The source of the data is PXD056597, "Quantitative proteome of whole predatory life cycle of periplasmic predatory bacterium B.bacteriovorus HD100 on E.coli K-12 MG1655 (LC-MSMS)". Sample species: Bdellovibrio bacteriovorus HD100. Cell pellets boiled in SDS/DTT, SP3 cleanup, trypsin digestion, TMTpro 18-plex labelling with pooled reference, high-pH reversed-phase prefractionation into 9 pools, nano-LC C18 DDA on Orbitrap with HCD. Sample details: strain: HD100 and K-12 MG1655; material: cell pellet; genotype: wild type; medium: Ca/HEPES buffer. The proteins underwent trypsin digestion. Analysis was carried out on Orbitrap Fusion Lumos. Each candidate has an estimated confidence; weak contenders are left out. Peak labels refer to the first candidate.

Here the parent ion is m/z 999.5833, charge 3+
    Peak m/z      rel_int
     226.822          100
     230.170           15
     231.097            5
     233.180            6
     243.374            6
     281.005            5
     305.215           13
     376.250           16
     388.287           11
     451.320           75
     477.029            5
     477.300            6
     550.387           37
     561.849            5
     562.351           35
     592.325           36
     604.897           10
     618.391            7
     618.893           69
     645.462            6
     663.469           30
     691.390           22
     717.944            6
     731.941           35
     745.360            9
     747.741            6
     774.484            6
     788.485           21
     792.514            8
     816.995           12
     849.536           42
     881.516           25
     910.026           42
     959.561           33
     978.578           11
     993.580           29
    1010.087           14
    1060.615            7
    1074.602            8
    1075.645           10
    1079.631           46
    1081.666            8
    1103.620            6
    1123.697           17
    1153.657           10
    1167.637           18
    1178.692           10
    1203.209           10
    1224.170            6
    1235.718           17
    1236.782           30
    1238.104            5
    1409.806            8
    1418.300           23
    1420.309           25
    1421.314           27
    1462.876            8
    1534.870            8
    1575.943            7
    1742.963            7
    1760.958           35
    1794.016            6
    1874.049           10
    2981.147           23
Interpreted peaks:
y1 +K(tmtpro): 451.320
y2 +V: 550.387
y3 +L: 663.469
y4 +E: 792.514
y5 +G: 849.536
y6 +E: 978.578
y7 +T: 1079.631
y8 +V: 1178.692
y9 +G: 1235.718
y12 +LGE: 1534.870
y14 +PE: 1760.958
y15 +L: 1874.049
y17²⁺ +VK(tmtpro): 1203.209
b1 +(tmtpro)-A: 376.250
b2 +T: 477.300
b3 +D: 592.325
b4 +V: 691.390
b5 +K(tmtpro): 1123.697
b5²⁺: 562.351
b6 +L: 1236.782
b6²⁺: 618.893
b8 +PE: 1462.876
b8²⁺: 731.941
b9 +L: 1575.943
b9²⁺: 788.485
b10²⁺ +G: 816.995
b11²⁺ +E: 881.516
b12²⁺ +G: 910.026
b13²⁺ +V: 959.561
b14²⁺ +T: 1010.087
b15²⁺ +E: 1074.602
b17²⁺ +GE: 1167.637
b18²⁺ +L: 1224.170
y3-H2O: 645.462
y14-H2O: 1742.963
precursor-H2O³⁺: 993.580
internal TE: 231.097
whole tag: 305.215
Call: (tmtpro)-ATDVK(tmtpro)LPELGEGVTEGELVK(tmtpro), 99%
Formula: C115[13C]21H229N25[15N]6O42
Calculated monoisotopic mass: 2995.7263 Da
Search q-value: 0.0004
From protein: Dihydrolipoamide acetyltransferase component of pyruvate dehydrogenase complex (pdhC, Q6MPR6)
Location: 11-30
Neutral mass: 2995.728 Da
Order not shown by the fragments: P7-E8